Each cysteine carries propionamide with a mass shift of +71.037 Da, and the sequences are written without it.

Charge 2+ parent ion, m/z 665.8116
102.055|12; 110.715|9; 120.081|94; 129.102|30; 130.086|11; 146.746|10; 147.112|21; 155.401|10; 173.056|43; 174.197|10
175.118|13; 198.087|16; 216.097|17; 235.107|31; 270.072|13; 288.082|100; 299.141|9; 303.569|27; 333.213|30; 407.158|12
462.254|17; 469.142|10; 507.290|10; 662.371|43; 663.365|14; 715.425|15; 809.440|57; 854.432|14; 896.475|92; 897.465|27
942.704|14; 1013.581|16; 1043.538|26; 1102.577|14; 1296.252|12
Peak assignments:
immonium E	102.055
immonium F	120.081
y1-H2O	129.102
y1-NH3	130.086
y1	147.112
b2	173.056
int FS	235.107
b3-H2O	270.072
b3	288.082
y3	333.213
int GDFS	407.158
y4	462.254
y6	662.371
y7	809.440
y8	896.475
y9	1043.538
Ranked matches:
  DGDFSFSLESVK (prob. 99%)
Chemical formula: C59H87N13O22 | Share of listed intensity explained: 70% | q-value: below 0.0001 | From protein: Guanylin (GUCA2A, E1BIM0) | Position in protein: 63-74 | Taxon: Bos taurus

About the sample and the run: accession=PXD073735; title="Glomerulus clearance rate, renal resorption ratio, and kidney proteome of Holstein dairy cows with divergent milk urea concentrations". Sample species: Bos taurus. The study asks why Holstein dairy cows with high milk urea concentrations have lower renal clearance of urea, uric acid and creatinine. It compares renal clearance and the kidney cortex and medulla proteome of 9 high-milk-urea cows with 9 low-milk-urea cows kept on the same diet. The sample: strain: German Holstein; material: kidney cortex and medulla; medium: total mixed ration, 15% crude protein. Digestion was done with trypsin. Which instrument? Q Exactive HF.